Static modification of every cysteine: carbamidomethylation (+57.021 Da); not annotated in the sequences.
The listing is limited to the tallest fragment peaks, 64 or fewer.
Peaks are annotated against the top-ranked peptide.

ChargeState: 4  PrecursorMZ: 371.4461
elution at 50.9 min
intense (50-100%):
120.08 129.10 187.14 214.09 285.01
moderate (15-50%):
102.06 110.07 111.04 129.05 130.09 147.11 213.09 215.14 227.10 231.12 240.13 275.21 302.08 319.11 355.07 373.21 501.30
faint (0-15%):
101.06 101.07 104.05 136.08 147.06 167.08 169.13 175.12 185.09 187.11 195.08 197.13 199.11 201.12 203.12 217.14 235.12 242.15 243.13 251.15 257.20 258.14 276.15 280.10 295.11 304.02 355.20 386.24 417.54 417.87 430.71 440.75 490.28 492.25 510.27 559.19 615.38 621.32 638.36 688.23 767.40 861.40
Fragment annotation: immonium Q at 101.07, immonium E at 102.06, immonium M at 104.05, immonium H at 110.07, y1-H2O at 129.10, y1-NH3 at 130.09, y1 at 147.11, y3++ at 187.11, a2 at 187.14, b2-H2O at 197.13, b2 at 215.14, y2-H2O at 258.14, y2 at 276.15, y3-H2O at 355.20, y3 at 373.21, y7++ at 440.75, y4-H2O at 492.25, y4 at 510.27, y5 at 638.36, y6 at 767.40
Suggested sequence: TLQEMLEKHPEK
Reliability: confident
Mass error: +0.3 ppm | Matched intensity: 37% | Cleavages seen: 8 of 11 | Protein: Large ribosomal subunit protein uL13 (rplM, A0AAI8QGS1) | Position in protein: 89-100

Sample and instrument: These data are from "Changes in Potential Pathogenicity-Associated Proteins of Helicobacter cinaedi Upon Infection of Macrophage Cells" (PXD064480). Biological source: Helicobacter cinaedi CCUG 18818 = ATCC BAA-847. Proteome of Helicobacter cinaedi strain BAA-847 was profiled under standard culture conditions and after 24 h infection of M1-type macrophages derived from donor blood, to find proteins linked to pathogenicity and foam cell formation. The protease used was trypsin. Spectrometer: Q Exactive HF.